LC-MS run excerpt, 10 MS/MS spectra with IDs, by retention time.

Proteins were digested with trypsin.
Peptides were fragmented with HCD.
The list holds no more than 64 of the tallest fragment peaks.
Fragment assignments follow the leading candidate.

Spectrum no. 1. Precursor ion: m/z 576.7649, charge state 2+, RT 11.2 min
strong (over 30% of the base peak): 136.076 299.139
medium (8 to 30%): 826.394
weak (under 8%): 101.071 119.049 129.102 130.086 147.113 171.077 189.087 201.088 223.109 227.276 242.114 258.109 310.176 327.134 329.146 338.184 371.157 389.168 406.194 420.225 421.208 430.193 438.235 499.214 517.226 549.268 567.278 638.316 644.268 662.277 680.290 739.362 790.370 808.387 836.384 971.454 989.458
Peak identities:
147.113  y1 +K
310.176  y2 +Y
438.235  y3 +Q
567.278  y4 +E
638.316  y5 +A
739.362  y6 +T
826.394  y7 +S
989.458  y8 +Y
327.134  b2 +YY
129.102  y1-H2O
130.086  y1-NH3
420.225  y3-H2O
421.208  y3-NH3
549.268  y4-H2O
808.387  y7-H2O
971.454  y8-H2O
299.139  a2
171.077  internal-ST-H2O
189.087  internal-ST
201.088  internal-AE
258.109  internal-EQ
329.146  internal-AEQ
389.168  internal-STAE
430.193  internal-TAEQ
101.071  imm. Q
136.076  imm. Y
Peptide call: YYSTAEQYK
Est. probability: 99%
Elemental formula: C53H73N11O18
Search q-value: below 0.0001
Observed mass: 1151.515 Da

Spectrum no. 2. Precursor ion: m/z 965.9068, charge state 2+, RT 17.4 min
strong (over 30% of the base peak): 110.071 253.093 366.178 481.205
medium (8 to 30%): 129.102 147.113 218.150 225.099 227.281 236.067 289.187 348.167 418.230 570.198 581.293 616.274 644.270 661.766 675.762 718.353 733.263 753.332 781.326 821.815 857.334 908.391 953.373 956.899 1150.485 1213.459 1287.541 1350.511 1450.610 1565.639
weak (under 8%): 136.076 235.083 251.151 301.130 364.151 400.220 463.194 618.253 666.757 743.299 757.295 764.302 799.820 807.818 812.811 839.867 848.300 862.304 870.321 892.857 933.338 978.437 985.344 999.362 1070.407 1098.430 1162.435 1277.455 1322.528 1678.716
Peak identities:
147.113  y1 +K
218.150  y2 +A
289.187  y3 +A
418.230  y4 +E
581.293  y5 +Y
718.353  y6 +H
978.437  y8 +ME
1150.485  y10 +GD
1287.541  y11 +H
1450.610  y12 +Y
1565.639  y13 +D
1678.716  y14 +L
839.867  y14 2+
908.391  y15 2+ +H
253.093  b2 +DH
366.178  b3 +L
481.205  b4 +D
644.270  b5 +Y
781.326  b6 +H
953.373  b8 +GD
1213.459  b10 +ME
1350.511  b11 +H
675.762  b11 2+
757.295  b12 2+ +Y
821.815  b13 2+ +E
857.334  b14 2+ +A
892.857  b15 2+ +A
129.102  y1-H2O
400.220  y4-H2O
235.083  b2-H2O
348.167  b3-H2O
463.194  b4-H2O
666.757  b11-H2O 2+
812.811  b13-H2O 2+
225.099  a2
616.274  a5
753.332  a6
1322.528  a11
956.899  prec-H2O 2+
251.151  internal-HL
301.130  internal-YH
364.151  internal-YEA
110.071  imm. H
136.076  imm. Y
Peptide call: DHLDYHGDMEHYEAAK
Est. probability: 99%
Elemental formula: C83H115N23O29S
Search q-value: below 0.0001
Observed mass: 1929.799 Da

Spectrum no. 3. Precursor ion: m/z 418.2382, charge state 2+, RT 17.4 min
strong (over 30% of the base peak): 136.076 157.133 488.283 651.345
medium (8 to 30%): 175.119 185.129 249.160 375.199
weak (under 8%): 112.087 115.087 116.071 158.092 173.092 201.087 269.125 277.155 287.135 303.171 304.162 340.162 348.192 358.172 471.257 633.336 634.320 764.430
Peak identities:
175.119  y1 +R
304.162  y2 +E
375.199  y3 +A
488.283  y4 +I
277.155  b2 +LY
348.192  b3 +A
158.092  y1-NH3
287.135  y2-NH3
358.172  y3-NH3
471.257  y4-NH3
249.160  a2
157.133  internal-AI-CO
173.092  internal-AE-CO
185.129  internal-AI
201.087  internal-AE
112.087  imm. R-NH3
136.076  imm. Y
Peptide call: LYAIAER
Est. probability: 98%
Elemental formula: C38H62N10O11
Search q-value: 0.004
Observed mass: 834.462 Da

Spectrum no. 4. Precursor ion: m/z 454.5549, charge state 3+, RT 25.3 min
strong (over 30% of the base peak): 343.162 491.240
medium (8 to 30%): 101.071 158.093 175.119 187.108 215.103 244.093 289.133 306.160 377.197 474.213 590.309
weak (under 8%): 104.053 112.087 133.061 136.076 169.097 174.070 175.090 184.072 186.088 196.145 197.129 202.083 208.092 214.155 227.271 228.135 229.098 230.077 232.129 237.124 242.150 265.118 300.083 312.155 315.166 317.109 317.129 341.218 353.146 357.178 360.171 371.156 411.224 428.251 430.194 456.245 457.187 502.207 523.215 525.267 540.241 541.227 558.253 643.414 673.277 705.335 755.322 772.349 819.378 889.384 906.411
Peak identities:
175.119  y1 +R
306.160  y2 +M
377.197  y3 +A
491.240  y4 +N
590.309  y5 +V
705.335  y6 +D
819.378  y7 +N
906.411  y8 +S
215.103  b2 +VD
343.162  b3 +Q
456.245  b4 +L
772.349  b7 +SND
158.093  y1-NH3
289.133  y2-NH3
360.171  y3-NH3
474.213  y4-NH3
889.384  y8-NH3
525.267  b5-H2O
755.322  b7-NH3
187.108  a2
315.166  a3
428.251  a4
184.072  internal-SN-H2O
186.088  internal-NA
202.083  internal-SN
214.155  internal-QL-CO
230.077  internal-ND
242.150  internal-QL
244.093  internal-DQ
317.109  internal-SND
317.129  internal-NAM
357.178  internal-DQL
430.194  internal-LSND
101.071  imm. Q
104.053  imm. M
112.087  imm. R-NH3
Peptide call: VDQLSNDVNAMR
Est. probability: 99%
Elemental formula: C54H92N18O21S
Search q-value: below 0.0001
Observed mass: 1360.643 Da

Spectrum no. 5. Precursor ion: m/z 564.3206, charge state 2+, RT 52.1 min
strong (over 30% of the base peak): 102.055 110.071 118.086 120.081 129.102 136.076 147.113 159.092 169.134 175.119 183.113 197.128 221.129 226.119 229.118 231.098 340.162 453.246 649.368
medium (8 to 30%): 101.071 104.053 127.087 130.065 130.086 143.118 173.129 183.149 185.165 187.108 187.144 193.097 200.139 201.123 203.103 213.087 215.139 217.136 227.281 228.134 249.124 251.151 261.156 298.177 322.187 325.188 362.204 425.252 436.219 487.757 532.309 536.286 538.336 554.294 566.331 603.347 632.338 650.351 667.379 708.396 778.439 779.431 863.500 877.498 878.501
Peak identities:
118.086  y1 +V
453.246  b4
566.331  b5 +I
667.379  b6 +T
229.118  y2-H2O
436.219  b4-NH3
649.368  b6-H2O
650.351  b6-NH3
863.500  b8-H2O
183.149  a2
425.252  a4
538.336  a5
101.071  imm. Q
102.055  imm. E
Peptide call: LPQNITLTEV
Est. probability: 90%
Elemental formula: C50H86N12O17
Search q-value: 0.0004
Observed mass: 1126.627 Da

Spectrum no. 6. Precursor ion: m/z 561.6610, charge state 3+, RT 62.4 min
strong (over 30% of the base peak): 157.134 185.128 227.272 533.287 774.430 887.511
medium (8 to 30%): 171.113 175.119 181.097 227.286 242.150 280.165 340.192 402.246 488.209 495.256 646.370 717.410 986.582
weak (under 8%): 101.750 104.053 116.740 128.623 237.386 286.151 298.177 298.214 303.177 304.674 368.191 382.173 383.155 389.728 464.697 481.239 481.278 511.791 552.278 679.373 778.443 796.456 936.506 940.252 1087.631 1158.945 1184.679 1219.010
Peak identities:
175.119  y1 +R
303.177  y2 +Q
402.246  y3 +V
533.287  y4 +M
646.370  y5 +I
717.410  y6 +A
774.430  y7 +G
887.511  y8 +I
986.582  y9 +V
1087.631  y10 +T
1184.679  y11 +P
185.128  b2 +AL
298.214  b3 +I
796.456  b8
286.151  y2-NH3
481.278  b5-H2O
679.373  b7-H2O
778.443  b8-H2O
157.134  a2
171.113  internal-IG
242.150  internal-IGA
280.165  internal-PTV-H2O
298.177  internal-PTV
104.053  imm. M
Peptide call: ALISNPTVIGAIMVQR
Est. probability: 99%
Elemental formula: C74H131N21O21S
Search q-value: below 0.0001
Observed mass: 1681.961 Da

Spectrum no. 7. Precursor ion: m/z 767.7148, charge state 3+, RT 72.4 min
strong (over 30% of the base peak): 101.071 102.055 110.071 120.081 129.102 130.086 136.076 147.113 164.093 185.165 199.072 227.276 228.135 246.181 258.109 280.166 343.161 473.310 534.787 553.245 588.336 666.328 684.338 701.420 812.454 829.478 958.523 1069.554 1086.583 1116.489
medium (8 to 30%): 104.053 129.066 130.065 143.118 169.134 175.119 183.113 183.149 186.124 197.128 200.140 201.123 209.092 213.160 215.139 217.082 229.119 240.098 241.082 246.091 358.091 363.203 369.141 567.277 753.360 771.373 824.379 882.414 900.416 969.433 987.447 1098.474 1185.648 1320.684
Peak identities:
147.113  y1 +K
246.181  y2 +V
473.310  y4 +NL
588.336  y5 +D
701.420  y6 +L
829.478  y7 +Q
958.523  y8 +E
1086.583  y9 +Q
1185.648  y10 +V
684.338  b6
771.373  b7 +S
900.416  b8 +E
987.447  b9 +S
1116.489  b10 +E
129.102  y1-H2O
130.086  y1-NH3
812.454  y7-NH3
1069.554  y9-NH3
534.787  y9-H2O 2+
209.092  b2-H2O
553.245  b5-H2O
666.328  b6-H2O
753.360  b7-H2O
969.433  b9-H2O
1098.474  b10-H2O
102.055  a1
169.134  internal-PV-CO
183.113  internal-LS-H2O
185.165  internal-LV-CO
197.128  internal-PV
199.072  internal-SE-H2O
200.140  internal-NL-CO
201.123  internal-LS
213.160  internal-LV
217.082  internal-SE
228.135  internal-NL
229.119  internal-EV
240.098  internal-QE-H2O
246.091  internal-MN
258.109  internal-QE
343.161  internal-LDN
101.071  imm. Q
104.053  imm. M
Peptide call: EPVMNLSESEVQEQLDNLVK
Est. probability: 99%
Elemental formula: C97H161N25O37S
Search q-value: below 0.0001
Observed mass: 2300.123 Da

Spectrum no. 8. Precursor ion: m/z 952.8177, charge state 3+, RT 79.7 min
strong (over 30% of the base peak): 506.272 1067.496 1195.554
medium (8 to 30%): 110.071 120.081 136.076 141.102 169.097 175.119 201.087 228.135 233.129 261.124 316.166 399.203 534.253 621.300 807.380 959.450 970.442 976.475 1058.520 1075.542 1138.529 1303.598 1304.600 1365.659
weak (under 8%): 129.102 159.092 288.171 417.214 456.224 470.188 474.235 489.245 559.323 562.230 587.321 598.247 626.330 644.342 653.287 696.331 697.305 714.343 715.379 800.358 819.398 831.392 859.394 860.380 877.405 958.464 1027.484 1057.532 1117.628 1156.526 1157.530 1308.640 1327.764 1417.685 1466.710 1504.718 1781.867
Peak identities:
175.119  y1 +R
506.272  y4 +PYA
621.300  y5 +D
807.380  y6 +W
970.442  y7 +Y
1067.496  y8 +P
534.253  y8 2+
1138.529  y9 +A
1195.554  y10 +G
1308.640  y11 +L
1365.659  y12 +G
1466.710  y13 +T
1781.867  y16 +PAF
228.135  b2 +VQ
489.245  y4-NH3
696.331  b7-NH3
859.394  b8-NH3
958.464  b9-NH3
1057.532  b10-NH3
141.102  internal-PA-CO
169.097  internal-PA
233.129  internal-PY-CO
261.124  internal-PY
316.166  internal-PAF
417.214  internal-PAFT
474.235  internal-PAFTG
562.230  internal-PYWD
587.321  internal-PAFTGL
120.081  imm. F
136.076  imm. Y
159.092  imm. W
Peptide call: VQNTNGVYVVPAFTGLGAPYWDPYAR via the M+1 peak
Est. probability: 90%
Elemental formula: C134H191N33O37
Observed mass: 2855.431 Da (M+1 peak)
Probable co-eluting peptide: EAAESLFENLFFSEDR/2 at m/z 952.44, with b2 201.087, y5 653.287, y6 800.358, y8 1027.484, y9 1156.526, y10 1303.598

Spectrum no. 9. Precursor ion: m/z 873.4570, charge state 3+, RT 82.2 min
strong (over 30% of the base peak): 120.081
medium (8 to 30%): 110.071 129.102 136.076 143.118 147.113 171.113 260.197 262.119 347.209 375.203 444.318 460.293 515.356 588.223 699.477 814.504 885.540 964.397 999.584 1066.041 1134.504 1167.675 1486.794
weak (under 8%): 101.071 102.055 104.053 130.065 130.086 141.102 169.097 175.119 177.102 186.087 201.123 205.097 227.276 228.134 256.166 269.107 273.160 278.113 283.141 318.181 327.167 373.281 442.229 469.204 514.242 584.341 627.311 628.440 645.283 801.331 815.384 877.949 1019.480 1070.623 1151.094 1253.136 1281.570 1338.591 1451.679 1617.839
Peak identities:
147.113  y1 +K
260.197  y2 +L
373.281  y3 +L
444.318  y4 +A
515.356  y5 +A
628.440  y6 +L
699.477  y7 +A
814.504  y8 +D
885.540  y9 +A
999.584  y10 +N
1070.623  y11 +A
1167.675  y12 +P
584.341  y12 2+
1486.794  y15 +GFD
1617.839  y16 +M
877.949  y17 2+ +H
1066.041  y20 2+ +YNV
1151.094  y22 2+ +GI
1253.136  y24 2+ +GF
171.113  b2 +LG
318.181  b3 +F
375.203  b4 +G
1451.679  b13
129.102  y1-H2O
130.086  y1-NH3
143.118  a2
347.209  a4
141.102  internal-PA-CO
169.097  internal-PA
177.102  internal-GF-CO
186.087  internal-AN
205.097  internal-GF
256.166  internal-ALA
262.119  internal-GFG
269.107  internal-HM
278.113  internal-YN
283.141  internal-PAN
469.204  internal-PANAD
514.242  internal-YNVH
104.053  imm. M
110.071  imm. H
120.081  imm. F
136.076  imm. Y
Peptide call: LGFGIYNVHMGFDPANADALAALLK
Est. probability: 99%
Elemental formula: C121H184N30O33S
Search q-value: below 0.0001
Observed mass: 2617.349 Da

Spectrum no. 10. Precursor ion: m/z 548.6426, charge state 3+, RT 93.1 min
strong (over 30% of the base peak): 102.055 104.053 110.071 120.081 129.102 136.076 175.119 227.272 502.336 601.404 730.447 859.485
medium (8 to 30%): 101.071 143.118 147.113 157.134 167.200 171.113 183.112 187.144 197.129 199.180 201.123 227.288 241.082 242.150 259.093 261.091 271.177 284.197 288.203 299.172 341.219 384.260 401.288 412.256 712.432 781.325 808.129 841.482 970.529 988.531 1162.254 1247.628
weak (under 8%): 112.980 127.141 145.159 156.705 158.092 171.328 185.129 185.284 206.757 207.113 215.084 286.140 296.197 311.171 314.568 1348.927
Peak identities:
175.119  y1 +R
288.203  y2 +L
401.288  y3 +L
502.336  y4 +T
601.404  y5 +V
730.447  y6 +E
859.485  y7 +E
988.531  y8 +E
1247.628  y11 +GAM
171.113  b2 +IG
284.197  b3 +I
158.092  y1-NH3
271.177  y2-NH3
384.260  y3-NH3
712.432  y6-H2O
841.482  y7-H2O
970.529  y8-H2O
143.118  a2
183.112  internal-VT-H2O
201.123  internal-VT
241.082  internal-EE-H2O
242.150  internal-IGA
259.093  internal-EE
261.091  internal-ME
341.219  internal-GIIG
102.055  imm. E
104.053  imm. M
Peptide call: IGIIGAMEEEVTLLR
Est. probability: 99%
Elemental formula: C72H126N18O23S
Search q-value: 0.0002
Observed mass: 1642.906 Da